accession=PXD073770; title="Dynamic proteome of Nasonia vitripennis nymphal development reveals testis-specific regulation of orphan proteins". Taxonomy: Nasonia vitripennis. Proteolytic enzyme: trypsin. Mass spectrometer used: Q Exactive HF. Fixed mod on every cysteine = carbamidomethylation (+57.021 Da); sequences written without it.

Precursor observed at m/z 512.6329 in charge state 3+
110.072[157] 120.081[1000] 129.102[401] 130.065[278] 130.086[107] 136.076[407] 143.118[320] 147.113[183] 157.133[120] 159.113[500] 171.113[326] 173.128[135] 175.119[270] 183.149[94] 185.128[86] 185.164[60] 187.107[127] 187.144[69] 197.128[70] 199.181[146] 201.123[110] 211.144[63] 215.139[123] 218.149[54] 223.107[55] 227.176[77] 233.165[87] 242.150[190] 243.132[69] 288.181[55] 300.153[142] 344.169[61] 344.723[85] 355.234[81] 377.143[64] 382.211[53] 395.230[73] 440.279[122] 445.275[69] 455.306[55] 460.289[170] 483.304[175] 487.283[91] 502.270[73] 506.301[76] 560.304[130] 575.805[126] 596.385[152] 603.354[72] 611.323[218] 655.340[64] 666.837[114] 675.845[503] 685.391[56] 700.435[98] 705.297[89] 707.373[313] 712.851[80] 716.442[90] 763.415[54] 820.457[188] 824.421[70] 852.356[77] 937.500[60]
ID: LTKYPLLFDNLAK (confidence 0.99)
Chemical formula: C74H118N16O19
Intensity explained: 36%
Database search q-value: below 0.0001
Peak assignments:
m/z 120.081: immonium F
m/z 129.102: y1-H2O
m/z 130.086: y1-NH3
m/z 136.076: immonium Y
m/z 147.113: y1
m/z 187.144: a2
m/z 197.128: b2-H2O
m/z 201.123: y2-NH3
m/z 215.139: b2
m/z 218.149: y2
m/z 377.143: internal FDN
m/z 445.275: y4
m/z 506.301: b4
m/z 560.304: y5
m/z 603.354: b5
m/z 707.373: y6
m/z 716.442: b6
m/z 820.457: y7